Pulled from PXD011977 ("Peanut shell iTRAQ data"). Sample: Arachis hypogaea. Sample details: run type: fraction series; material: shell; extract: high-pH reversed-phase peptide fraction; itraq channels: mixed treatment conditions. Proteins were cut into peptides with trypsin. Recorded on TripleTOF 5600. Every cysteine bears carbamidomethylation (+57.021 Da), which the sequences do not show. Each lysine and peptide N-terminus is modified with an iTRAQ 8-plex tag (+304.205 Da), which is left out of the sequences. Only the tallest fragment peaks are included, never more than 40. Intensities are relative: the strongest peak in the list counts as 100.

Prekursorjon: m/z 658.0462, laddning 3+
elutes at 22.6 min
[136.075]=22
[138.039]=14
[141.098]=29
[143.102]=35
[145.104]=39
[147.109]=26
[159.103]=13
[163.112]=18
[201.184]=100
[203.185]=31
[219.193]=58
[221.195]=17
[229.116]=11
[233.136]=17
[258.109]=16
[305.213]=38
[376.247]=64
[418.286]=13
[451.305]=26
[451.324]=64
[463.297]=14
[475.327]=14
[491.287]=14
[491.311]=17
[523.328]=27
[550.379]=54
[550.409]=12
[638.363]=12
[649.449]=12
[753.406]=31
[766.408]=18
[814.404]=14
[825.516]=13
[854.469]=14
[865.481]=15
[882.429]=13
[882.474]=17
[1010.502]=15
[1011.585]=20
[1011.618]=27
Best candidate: AFTEEQEALVVK
How sure: secure, 99%
Modified residues: only the fixed ones
Mass error: +1.5 ppm
Share of listed intensity explained: 31%
Bond coverage: 8 of 11
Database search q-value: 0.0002
Precursor neutral mass: 1971.117 Da
Matched peaks: 305.213 (intact tag), 376.247 (b1), 451.324 (y1), 523.328 (b2), 550.379 (y2), 649.449 (y3), 753.406 (b4), 882.429 (b5), 1010.502 (b6)